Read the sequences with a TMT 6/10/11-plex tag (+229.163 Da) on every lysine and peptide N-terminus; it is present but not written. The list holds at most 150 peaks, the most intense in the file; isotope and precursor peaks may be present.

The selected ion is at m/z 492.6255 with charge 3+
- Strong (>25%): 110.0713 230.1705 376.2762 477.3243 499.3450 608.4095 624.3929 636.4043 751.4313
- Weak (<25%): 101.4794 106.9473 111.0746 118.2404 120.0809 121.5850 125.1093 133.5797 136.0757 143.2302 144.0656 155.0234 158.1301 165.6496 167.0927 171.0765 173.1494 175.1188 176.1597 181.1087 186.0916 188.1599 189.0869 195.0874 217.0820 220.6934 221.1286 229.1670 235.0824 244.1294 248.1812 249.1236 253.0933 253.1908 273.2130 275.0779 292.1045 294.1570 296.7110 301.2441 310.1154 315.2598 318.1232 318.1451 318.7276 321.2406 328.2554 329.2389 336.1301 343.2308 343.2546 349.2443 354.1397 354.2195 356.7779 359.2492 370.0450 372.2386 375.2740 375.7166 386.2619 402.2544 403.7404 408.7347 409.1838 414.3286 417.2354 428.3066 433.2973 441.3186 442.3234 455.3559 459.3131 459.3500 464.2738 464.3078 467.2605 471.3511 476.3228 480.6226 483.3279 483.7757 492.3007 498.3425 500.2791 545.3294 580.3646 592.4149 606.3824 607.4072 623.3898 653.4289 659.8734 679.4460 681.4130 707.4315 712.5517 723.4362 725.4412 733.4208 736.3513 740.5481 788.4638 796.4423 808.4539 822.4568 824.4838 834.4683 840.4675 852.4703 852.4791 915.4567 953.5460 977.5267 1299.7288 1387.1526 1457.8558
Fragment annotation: 376.2762 y1 +K, 477.3243 y2 +T, 624.3929 y3 +F, 725.4412 y4 +T, 840.4675 y5 +D, 977.5267 y6 +H, 343.2546 b1 +L, 442.3234 b2 +V, 499.3450 b3 +G, 636.4043 b4 +H, 751.4313 b5 +D, 852.4791 b6 +T, 500.2791 b7^2 +F, 359.2492 y1-17, 459.3131 y2-18, 606.3824 y3-18, 707.4315 y4-18, 354.2195 y4-18^2, 822.4568 y5-18, 733.4208 b5-18, 834.4683 b6-18, 315.2598 a1, 414.3286 a2, 471.3511 a3, 608.4095 a4, 723.4362 a5, 824.4838 a6, 167.0927 internal GH-28, 189.0869 internal DT-28, 195.0874 internal GH, 217.0820 internal DT, 221.1286 internal TF-28, 249.1236 internal TF, 253.0933 internal HD, 294.1570 internal VGH, 310.1154 internal GHD, 336.1301 internal HDT-18, 354.1397 internal HDT, 409.1838 internal VGHD, 110.0713 immonium H, 120.0809 immonium F, 230.1705 whole tag, 111.0746 immonium H iso1
Best match: LVGHDTFTK (0.99)
Modifications: only the fixed ones; Theoretical neutral mass: 1474.8550 Da; Bond coverage: 8 of 8; Species: Streptomyces avidinii; Order not shown by the fragments: none

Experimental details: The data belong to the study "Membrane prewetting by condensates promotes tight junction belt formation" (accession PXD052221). The specimen is from Canis lupus familiaris. Recorded for this sample: strain: MDCK-II. Enzymatic digestion was performed using trypsin. Measured on Orbitrap Fusion Lumos.